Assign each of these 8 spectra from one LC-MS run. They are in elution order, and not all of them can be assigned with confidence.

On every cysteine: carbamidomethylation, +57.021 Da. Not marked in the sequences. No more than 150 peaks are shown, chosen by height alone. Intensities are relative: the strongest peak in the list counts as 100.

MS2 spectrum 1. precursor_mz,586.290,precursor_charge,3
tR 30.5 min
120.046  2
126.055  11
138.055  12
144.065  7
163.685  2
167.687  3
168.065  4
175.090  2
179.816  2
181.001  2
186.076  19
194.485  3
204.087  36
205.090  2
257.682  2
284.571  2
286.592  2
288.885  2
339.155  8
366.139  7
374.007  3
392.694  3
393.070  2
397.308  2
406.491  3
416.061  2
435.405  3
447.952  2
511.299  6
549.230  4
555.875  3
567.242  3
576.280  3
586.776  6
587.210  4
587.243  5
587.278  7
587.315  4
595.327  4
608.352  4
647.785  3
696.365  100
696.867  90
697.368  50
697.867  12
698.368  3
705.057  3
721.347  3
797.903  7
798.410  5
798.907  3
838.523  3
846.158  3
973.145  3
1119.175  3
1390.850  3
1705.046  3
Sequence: unassigned

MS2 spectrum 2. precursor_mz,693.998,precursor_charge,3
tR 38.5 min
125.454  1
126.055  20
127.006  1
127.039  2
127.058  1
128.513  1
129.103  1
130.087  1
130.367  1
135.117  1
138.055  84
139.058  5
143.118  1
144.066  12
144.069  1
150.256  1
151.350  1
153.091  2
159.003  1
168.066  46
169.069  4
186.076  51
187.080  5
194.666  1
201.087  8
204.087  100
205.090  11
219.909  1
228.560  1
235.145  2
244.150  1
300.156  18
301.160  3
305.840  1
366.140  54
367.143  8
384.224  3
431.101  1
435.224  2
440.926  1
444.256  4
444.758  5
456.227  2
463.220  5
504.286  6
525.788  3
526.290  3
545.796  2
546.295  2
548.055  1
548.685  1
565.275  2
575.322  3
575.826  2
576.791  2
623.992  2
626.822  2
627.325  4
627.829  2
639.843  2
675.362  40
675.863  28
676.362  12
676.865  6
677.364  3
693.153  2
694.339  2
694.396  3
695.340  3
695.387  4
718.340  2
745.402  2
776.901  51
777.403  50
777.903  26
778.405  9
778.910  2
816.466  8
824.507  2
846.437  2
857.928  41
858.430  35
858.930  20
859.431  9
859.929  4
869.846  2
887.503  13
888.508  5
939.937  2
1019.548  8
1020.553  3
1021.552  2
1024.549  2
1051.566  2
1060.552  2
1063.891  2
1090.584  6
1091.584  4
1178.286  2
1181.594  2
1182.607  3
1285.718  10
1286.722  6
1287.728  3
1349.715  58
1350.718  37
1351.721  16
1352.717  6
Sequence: AEVYPS[Glycan:O-HexNAc2Hex2]AKPM[Oxidation]IK
Confidence: 90%
Explained intensity: 75% | Order not fixed by the main ion series: P5-A7, P9-K12
Matched peaks: 504.286 is y4, 887.503 is y8, 444.256 is y8++, 525.788 is y9++, 575.322 is y10++, 639.843 is y11++, 201.087 is b2, 300.156 is b3, 463.220 is b4, 718.340 is b7, 846.437 is b8, 129.103 is y1-H2O, 130.087 is y1-NH3, 435.224 is a4, 138.055 is ox HexNAc fragment, 144.066 is ox HexNAc fragment, 168.066 is ox HexNAc-2H2O, 186.076 is ox HexNAc-H2O, 204.087 is ox HexNAc, 366.140 is ox HexHexNAc, 675.362 is Y0++, 776.901 is Y1++, 1349.715 is Y0, 384.224 is PSAK internal, 139.058 is ox HexNAc fragment 13C, 169.069 is ox HexNAc-2H2O 13C, 187.080 is ox HexNAc-H2O 13C, 205.090 is ox HexNAc 13C, 301.160 is b3 13C, 367.143 is ox HexHexNAc 13C, 444.758 is y8++ 13C, 526.290 is y9++ 13C, 575.826 is y10++ 13C, 675.863 is Y0++ 13C, 676.362 is Y0++ 13C2, 676.865 is Y0++ 13C3, 777.403 is Y1++ 13C, 777.903 is Y1++ 13C2, 778.405 is Y1++ 13C3, 888.508 is y8 13C, 1350.718 is Y0 13C, 1351.721 is Y0 13C2, 1352.717 is Y0 13C3

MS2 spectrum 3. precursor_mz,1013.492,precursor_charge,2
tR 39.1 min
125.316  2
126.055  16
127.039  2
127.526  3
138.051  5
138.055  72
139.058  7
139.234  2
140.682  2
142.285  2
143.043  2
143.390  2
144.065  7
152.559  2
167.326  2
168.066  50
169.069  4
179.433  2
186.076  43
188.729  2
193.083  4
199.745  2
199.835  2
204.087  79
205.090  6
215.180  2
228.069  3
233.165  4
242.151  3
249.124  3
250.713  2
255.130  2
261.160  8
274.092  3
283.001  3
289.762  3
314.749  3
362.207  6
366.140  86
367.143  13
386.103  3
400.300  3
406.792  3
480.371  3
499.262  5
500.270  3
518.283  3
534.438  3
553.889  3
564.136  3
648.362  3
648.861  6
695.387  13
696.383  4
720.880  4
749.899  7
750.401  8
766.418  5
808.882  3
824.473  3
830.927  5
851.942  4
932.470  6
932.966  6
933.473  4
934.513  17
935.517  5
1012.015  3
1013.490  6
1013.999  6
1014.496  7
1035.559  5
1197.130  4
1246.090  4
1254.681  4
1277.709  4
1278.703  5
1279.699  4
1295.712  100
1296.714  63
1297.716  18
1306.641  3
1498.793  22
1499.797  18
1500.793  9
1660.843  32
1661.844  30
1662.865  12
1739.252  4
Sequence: IFTPAAPVHTNK with O-linked sugar of composition HexNAc2Hex2 (+730.264 Da); the site is not settled
Confidence: 90%
Matched peaks: 499.262 is y4, 695.387 is y6, 766.418 is y7, 261.160 is b2, 362.207 is b3, 934.513 is b9, 1035.559 is b10, 518.283 is b10++, 233.165 is a2, 138.055 is ox HexNAc fragment, 144.065 is ox HexNAc fragment, 168.066 is ox HexNAc-2H2O, 186.076 is ox HexNAc-H2O, 204.087 is ox HexNAc, 366.140 is ox HexHexNAc, 648.362 is Y0++, 749.899 is Y1++, 1295.712 is Y0, 1498.793 is Y1, 1013.490 is precursor++, 249.124 is FT internal, 139.058 is ox HexNAc fragment 13C, 169.069 is ox HexNAc-2H2O 13C, 205.090 is ox HexNAc 13C, 367.143 is ox HexHexNAc 13C, 500.270 is y4 13C, 750.401 is Y1++ 13C, 935.517 is b9 13C, 1013.999 is precursor++ 13C, 1014.496 is precursor++ 13C2, 1296.714 is Y0 13C, 1297.716 is Y0 13C2, 1499.797 is Y1 13C, 1500.793 is Y1 13C2

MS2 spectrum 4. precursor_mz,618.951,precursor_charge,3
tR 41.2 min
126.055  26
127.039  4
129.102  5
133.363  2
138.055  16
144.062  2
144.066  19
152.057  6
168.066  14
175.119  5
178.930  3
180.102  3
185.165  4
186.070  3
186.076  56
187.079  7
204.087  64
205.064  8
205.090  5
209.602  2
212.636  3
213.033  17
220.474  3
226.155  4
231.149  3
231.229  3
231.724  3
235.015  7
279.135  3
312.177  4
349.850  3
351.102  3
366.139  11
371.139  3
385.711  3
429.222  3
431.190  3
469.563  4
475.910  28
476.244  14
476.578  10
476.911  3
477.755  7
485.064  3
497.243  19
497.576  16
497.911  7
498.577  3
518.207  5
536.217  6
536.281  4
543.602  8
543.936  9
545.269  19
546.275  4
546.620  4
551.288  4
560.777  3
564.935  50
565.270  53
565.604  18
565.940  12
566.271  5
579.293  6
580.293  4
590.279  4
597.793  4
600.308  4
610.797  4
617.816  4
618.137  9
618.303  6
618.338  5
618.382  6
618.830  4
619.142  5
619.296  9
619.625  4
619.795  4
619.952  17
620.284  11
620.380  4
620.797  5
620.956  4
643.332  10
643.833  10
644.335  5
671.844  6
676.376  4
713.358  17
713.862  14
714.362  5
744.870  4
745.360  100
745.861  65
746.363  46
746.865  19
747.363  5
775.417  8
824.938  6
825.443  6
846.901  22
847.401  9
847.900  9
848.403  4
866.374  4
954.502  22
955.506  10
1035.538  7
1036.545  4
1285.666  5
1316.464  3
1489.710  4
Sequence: M[Oxidation]GPSFPSPKPGSER plus O-linked sugar of composition HexNAc1Hex1 (+365.132 Da), site not determined
Confidence: 90%
Matched peaks: 175.119 is y1, 545.269 is y5, 385.711 is y7++, 954.502 is y9, 477.755 is y9++, 551.288 is y10++, 1285.666 is y12, 643.332 is y12++, 429.222 is y12+++, 671.844 is y13++, 205.064 is b2, 536.217 is b5, 431.190 is y4-NH3, 371.139 is b4-H2O, 518.207 is b5-H2O, 138.055 is ox HexNAc fragment, 144.066 is ox HexNAc fragment, 168.066 is ox HexNAc-2H2O, 186.076 is ox HexNAc-H2O, 204.087 is ox HexNAc, 366.139 is ox HexHexNAc, 497.243 is Y0+++, 564.935 is Y1+++, 745.360 is Y0++, 846.901 is Y1++, 1489.710 is Y0, 226.155 is PK internal, 187.079 is ox HexNAc-H2O 13C, 205.090 is ox HexNAc 13C, 497.576 is Y0+++ 13C, 497.911 is Y0+++ 13C2, 546.275 is y5 13C, 565.270 is Y1+++ 13C, 565.604 is Y1+++ 13C2, 565.940 is Y1+++ 13C3, 643.833 is y12++ 13C, 644.335 is y12++ 13C2, 745.861 is Y0++ 13C, 746.363 is Y0++ 13C2, 746.865 is Y0++ 13C3, 847.401 is Y1++ 13C, 847.900 is Y1++ 13C2, 848.403 is Y1++ 13C3, 955.506 is y9 13C

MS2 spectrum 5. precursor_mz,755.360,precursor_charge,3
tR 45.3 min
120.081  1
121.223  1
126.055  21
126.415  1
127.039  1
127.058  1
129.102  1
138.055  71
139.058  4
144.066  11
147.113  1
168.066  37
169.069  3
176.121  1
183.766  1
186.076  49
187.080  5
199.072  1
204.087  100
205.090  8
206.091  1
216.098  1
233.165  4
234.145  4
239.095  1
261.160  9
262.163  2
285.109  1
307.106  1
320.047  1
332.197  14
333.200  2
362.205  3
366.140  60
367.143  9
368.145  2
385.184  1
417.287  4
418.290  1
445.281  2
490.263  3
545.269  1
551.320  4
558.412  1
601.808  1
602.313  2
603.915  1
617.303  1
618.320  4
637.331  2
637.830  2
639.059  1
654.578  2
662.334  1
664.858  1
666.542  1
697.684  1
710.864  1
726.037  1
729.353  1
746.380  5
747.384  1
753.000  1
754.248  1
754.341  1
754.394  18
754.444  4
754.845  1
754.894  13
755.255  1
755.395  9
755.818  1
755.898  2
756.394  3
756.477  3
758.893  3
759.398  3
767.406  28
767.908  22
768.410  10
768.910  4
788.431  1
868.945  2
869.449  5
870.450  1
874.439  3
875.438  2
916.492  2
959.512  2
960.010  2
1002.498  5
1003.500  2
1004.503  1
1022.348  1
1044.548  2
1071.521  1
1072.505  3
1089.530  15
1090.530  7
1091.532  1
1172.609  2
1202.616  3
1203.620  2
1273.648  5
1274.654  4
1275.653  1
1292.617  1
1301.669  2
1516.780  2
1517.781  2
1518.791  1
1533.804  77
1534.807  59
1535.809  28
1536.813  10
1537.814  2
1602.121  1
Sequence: IFAISQQQQQQSK with O-linked sugar of composition HexNAc2Hex2 (+730.264 Da) (unlocalised)
Confidence: 90%
Matched peaks: 147.113 is y1, 234.145 is y2, 362.205 is y3, 490.263 is y4, 618.320 is y5, 746.380 is y6, 874.439 is y7, 1002.498 is y8, 1089.530 is y9, 545.269 is y9++, 1202.616 is y10, 601.808 is y10++, 1273.648 is y11, 637.331 is y11++, 710.864 is y12++, 261.160 is b2, 332.197 is b3, 445.281 is b4, 788.431 is b7, 916.492 is b8, 1044.548 is b9, 1172.609 is b10, 129.102 is y1-H2O, 729.353 is y6-NH3, 1071.521 is y9-H2O, 1072.505 is y9-NH3, 233.165 is a2, 417.287 is a4, 138.055 is ox HexNAc fragment, 144.066 is ox HexNAc fragment, 168.066 is ox HexNAc-2H2O, 186.076 is ox HexNAc-H2O, 204.087 is ox HexNAc, 366.140 is ox HexHexNAc, 767.406 is Y0++, 868.945 is Y1++, 1533.804 is Y0, 216.098 is SQ internal, 385.184 is QQQ internal, 120.081 is Imm-F, 139.058 is ox HexNAc fragment 13C, 169.069 is ox HexNAc-2H2O 13C, 187.080 is ox HexNAc-H2O 13C, 205.090 is ox HexNAc 13C, 206.091 is ox HexNAc 13C2, 262.163 is b2 13C, 333.200 is b3 13C, 367.143 is ox HexHexNAc 13C, 368.145 is ox HexHexNAc 13C2, 418.290 is a4 13C, 637.830 is y11++ 13C, 747.384 is y6 13C, 767.908 is Y0++ 13C, 768.410 is Y0++ 13C2, 768.910 is Y0++ 13C3, 869.449 is Y1++ 13C, 875.438 is y7 13C, 1003.500 is y8 13C, 1004.503 is y8 13C2, 1090.530 is y9 13C, 1091.532 is y9 13C2, 1203.620 is y10 13C, 1274.654 is y11 13C, 1275.653 is y11 13C2, 1534.807 is Y0 13C, 1535.809 is Y0 13C2, 1536.813 is Y0 13C3

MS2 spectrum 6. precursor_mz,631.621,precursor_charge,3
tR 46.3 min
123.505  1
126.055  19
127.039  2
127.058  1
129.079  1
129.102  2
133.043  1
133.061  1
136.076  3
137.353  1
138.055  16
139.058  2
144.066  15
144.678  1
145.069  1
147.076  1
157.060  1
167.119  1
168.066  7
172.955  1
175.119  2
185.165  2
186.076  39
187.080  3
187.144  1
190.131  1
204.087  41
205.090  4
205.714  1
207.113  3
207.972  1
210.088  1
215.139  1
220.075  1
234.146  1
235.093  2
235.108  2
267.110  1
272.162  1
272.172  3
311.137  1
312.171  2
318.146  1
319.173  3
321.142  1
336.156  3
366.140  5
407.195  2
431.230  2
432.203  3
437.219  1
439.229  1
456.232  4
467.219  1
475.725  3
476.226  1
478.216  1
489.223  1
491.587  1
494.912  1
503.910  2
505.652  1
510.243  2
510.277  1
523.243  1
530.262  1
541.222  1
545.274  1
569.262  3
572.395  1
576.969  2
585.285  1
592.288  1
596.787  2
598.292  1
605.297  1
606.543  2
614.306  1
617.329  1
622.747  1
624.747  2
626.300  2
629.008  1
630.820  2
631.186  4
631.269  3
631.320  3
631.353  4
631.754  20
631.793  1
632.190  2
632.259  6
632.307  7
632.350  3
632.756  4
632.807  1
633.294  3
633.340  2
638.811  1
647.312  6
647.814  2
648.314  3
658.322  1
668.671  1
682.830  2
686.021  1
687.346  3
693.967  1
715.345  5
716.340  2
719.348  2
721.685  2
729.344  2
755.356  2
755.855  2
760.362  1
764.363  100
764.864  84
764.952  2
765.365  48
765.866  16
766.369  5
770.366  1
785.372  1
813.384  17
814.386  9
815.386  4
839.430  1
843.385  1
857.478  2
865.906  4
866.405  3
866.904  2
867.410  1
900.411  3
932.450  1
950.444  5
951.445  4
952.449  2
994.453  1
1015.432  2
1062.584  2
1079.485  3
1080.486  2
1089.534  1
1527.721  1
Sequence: YAT[Glycan:O-HexNAc1Hex1]LEHPFHCPR
Confidence: 90%
Explained intensity: 72% | Order not fixed by the main ion series: P7-F8
Matched peaks: 175.119 is y1, 272.172 is y2, 432.203 is y3, 569.262 is y4, 813.384 is y6, 407.195 is y6++, 950.444 is y7, 475.725 is y7++, 1079.485 is y8, 596.787 is y9++, 647.312 is y10++, 682.830 is y11++, 235.108 is b2, 336.156 is b3, 715.345 is b6, 318.146 is b3-H2O, 431.230 is b4-H2O, 207.113 is a2, 687.346 is a6, 138.055 is ox HexNAc fragment, 144.066 is ox HexNAc fragment, 168.066 is ox HexNAc-2H2O, 186.076 is ox HexNAc-H2O, 204.087 is ox HexNAc, 366.140 is ox HexHexNAc, 764.363 is Y0++, 865.906 is Y1++, 1527.721 is Y0, 187.144 is TL-CO internal, 215.139 is TL internal, 267.110 is EH internal, 133.043 is Imm-C(cam), 136.076 is Imm-Y, 139.058 is ox HexNAc fragment 13C, 145.069 is ox HexNAc fragment 13C, 187.080 is ox HexNAc-H2O 13C, 205.090 is ox HexNAc 13C, 476.226 is y7++ 13C, 647.814 is y10++ 13C, 648.314 is y10++ 13C2, 764.864 is Y0++ 13C, 765.365 is Y0++ 13C2, 765.866 is Y0++ 13C3, 814.386 is y6 13C, 815.386 is y6 13C2, 866.405 is Y1++ 13C, 866.904 is Y1++ 13C2, 867.410 is Y1++ 13C3, 951.445 is y7 13C, 952.449 is y7 13C2, 1080.486 is y8 13C

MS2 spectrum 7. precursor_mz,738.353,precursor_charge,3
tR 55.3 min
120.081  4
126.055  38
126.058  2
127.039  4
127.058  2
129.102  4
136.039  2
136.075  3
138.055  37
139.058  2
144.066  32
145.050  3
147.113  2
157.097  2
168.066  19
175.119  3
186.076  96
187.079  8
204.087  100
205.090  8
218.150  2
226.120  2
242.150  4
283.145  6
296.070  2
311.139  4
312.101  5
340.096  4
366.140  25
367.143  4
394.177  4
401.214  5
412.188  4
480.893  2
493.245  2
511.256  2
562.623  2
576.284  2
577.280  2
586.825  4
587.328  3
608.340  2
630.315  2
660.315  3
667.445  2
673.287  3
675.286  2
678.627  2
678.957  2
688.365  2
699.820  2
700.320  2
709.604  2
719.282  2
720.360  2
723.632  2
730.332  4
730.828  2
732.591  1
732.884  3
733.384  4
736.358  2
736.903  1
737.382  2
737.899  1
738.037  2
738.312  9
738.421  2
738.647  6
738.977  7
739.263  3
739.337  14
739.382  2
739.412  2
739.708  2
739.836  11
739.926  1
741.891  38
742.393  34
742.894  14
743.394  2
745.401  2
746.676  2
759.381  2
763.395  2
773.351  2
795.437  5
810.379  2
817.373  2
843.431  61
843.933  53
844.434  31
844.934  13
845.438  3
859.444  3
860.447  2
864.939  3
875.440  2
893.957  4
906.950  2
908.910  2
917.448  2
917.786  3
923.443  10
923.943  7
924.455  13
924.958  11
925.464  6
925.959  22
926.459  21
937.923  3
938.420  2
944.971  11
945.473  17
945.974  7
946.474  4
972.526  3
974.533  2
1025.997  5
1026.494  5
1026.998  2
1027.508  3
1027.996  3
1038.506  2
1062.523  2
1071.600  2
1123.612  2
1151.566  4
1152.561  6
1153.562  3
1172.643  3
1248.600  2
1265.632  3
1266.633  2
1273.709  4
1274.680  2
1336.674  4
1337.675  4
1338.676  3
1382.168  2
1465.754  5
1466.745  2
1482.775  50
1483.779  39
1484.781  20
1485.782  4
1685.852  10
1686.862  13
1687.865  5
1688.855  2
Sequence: FYT[Glycan:O-HexNAc2Hex2]VINHYNLAK
Confidence: 90%
Explained intensity: 66% | Order not fixed by the main ion series: F1-Y2, N9-L10
Matched peaks: 147.113 is y1, 218.150 is y2, 608.340 is y5, 745.401 is y6, 859.444 is y7, 972.526 is y8, 1071.600 is y9, 1172.643 is y10, 586.825 is y10++, 311.139 is b2, 412.188 is b3, 511.256 is b4, 875.440 is b7, 1038.506 is b8, 1265.632 is b10, 1336.674 is b11, 129.102 is y1-H2O, 394.177 is b3-H2O, 493.245 is b4-H2O, 1248.600 is b10-NH3, 283.145 is a2, 138.055 is ox HexNAc fragment, 144.066 is ox HexNAc fragment, 168.066 is ox HexNAc-2H2O, 186.076 is ox HexNAc-H2O, 204.087 is ox HexNAc, 366.140 is ox HexHexNAc, 562.623 is Y1+++, 741.891 is Y0++, 843.431 is Y1++, 1482.775 is Y0, 1685.852 is Y1, 120.081 is Imm-F, 136.075 is Imm-Y, 139.058 is ox HexNAc fragment 13C, 187.079 is ox HexNAc-H2O 13C, 205.090 is ox HexNAc 13C, 367.143 is ox HexHexNAc 13C, 587.328 is y10++ 13C, 742.393 is Y0++ 13C, 742.894 is Y0++ 13C2, 743.394 is Y0++ 13C3, 843.933 is Y1++ 13C, 844.434 is Y1++ 13C2, 844.934 is Y1++ 13C3, 860.447 is y7 13C, 1266.633 is b10 13C, 1337.675 is b11 13C, 1338.676 is b11 13C2, 1483.779 is Y0 13C, 1484.781 is Y0 13C2, 1485.782 is Y0 13C3, 1686.862 is Y1 13C, 1687.865 is Y1 13C2, 1688.855 is Y1 13C3

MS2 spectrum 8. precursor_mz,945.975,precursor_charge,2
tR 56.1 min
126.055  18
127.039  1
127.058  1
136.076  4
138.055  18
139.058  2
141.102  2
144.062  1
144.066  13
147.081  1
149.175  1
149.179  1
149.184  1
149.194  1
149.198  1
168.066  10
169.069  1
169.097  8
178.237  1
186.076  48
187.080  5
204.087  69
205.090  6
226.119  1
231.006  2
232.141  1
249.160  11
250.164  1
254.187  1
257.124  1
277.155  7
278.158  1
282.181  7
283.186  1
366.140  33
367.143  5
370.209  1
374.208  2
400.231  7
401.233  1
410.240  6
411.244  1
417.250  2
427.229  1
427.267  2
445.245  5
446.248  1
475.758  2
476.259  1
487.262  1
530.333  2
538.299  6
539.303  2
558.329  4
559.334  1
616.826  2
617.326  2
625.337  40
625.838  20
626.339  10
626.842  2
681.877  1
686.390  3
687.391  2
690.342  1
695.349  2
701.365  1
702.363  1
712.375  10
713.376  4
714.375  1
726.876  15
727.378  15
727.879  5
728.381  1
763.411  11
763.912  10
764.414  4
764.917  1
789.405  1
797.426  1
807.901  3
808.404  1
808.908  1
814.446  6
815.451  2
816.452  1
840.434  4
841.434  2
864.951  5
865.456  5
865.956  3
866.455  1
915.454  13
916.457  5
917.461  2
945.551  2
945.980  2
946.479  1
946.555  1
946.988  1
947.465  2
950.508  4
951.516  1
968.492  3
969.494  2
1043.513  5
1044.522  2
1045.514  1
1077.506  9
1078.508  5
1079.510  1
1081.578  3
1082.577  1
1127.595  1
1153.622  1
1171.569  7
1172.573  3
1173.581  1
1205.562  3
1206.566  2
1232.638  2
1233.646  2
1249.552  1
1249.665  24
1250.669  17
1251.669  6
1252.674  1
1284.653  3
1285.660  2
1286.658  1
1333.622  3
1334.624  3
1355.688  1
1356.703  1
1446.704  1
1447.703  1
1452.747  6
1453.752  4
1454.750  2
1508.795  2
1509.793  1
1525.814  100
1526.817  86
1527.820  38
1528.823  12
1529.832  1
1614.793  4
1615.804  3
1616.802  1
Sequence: YLPALQQPQS[Glycan:O-HexNAc1Hex1]PARG
Confidence: 90%
Explained intensity: 79% | Order not fixed by the main ion series: P8-S10, P11-G14
Matched peaks: 400.231 is y4, 712.375 is y7, 840.434 is y8, 968.492 is y9, 1081.578 is y10, 1249.665 is y12, 625.337 is y12++, 681.877 is y13++, 277.155 is b2, 374.208 is b3, 445.245 is b4, 558.329 is b5, 686.390 is b6, 814.446 is b7, 695.349 is y7-NH3, 1232.638 is y12-NH3, 616.826 is y12-NH3++, 249.160 is a2, 417.250 is a4, 530.333 is a5, 138.055 is ox HexNAc fragment, 144.066 is ox HexNAc fragment, 168.066 is ox HexNAc-2H2O, 186.076 is ox HexNAc-H2O, 204.087 is ox HexNAc, 366.140 is ox HexHexNAc, 763.411 is Y0++, 864.951 is Y1++, 1525.814 is Y0, 945.980 is precursor++, 141.102 is PA-CO internal, 169.097 is PA internal, 226.119 is QP internal, 257.124 is QQ internal, 282.181 is LPA internal, 370.209 is LQQ internal, 410.240 is PALQ internal, 538.299 is PALQQ internal, 136.076 is Imm-Y, 139.058 is ox HexNAc fragment 13C, 169.069 is ox HexNAc-2H2O 13C, 187.080 is ox HexNAc-H2O 13C, 205.090 is ox HexNAc 13C, 250.164 is a2 13C, 278.158 is b2 13C, 283.186 is LPA internal 13C, 367.143 is ox HexHexNAc 13C, 401.233 is y4 13C, 411.244 is PALQ internal 13C, 446.248 is b4 13C, 539.303 is PALQQ internal 13C, 559.334 is b5 13C, 617.326 is y12-NH3++ 13C, 625.838 is y12++ 13C, 626.339 is y12++ 13C2, 626.842 is y12++ 13C3, 687.391 is b6 13C, 713.376 is y7 13C, 714.375 is y7 13C2, 763.912 is Y0++ 13C, 764.414 is Y0++ 13C2, 764.917 is Y0++ 13C3, 815.451 is b7 13C, 816.452 is b7 13C2, 841.434 is y8 13C, 865.456 is Y1++ 13C, 865.956 is Y1++ 13C2, 866.455 is Y1++ 13C3, 946.479 is precursor++ 13C, 946.988 is precursor++ 13C2, 969.494 is y9 13C, 1082.577 is y10 13C, 1233.646 is y12-NH3 13C, 1250.669 is y12 13C, 1251.669 is y12 13C2, 1252.674 is y12 13C3, 1526.817 is Y0 13C, 1527.820 is Y0 13C2, 1528.823 is Y0 13C3

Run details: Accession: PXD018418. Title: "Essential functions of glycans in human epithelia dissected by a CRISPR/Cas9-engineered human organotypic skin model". The sample originates from Homo sapiens. Human N/TERT-1 keratinocytes, used to build CRISPR/Cas9-engineered organotypic skin tissues, were profiled for O-GalNAc glycoproteome. Digests were desialylated, enriched by Jacalin lectin weak affinity chromatography and fractionated at high pH before ETD/HCD analysis. Experimental condition: run type: fraction series; strain: N/TERT-1 keratinocytes; material: cells; medium: Keratinocyte Serum-free Medium; extract: Jacalin LWAC O-GalNAc glycopeptide enrichment after neuraminidase; fraction: high pH fraction 3. Enzymatic digestion was performed using trypsin. What were the spectra measured on? Orbitrap Fusion Lumos.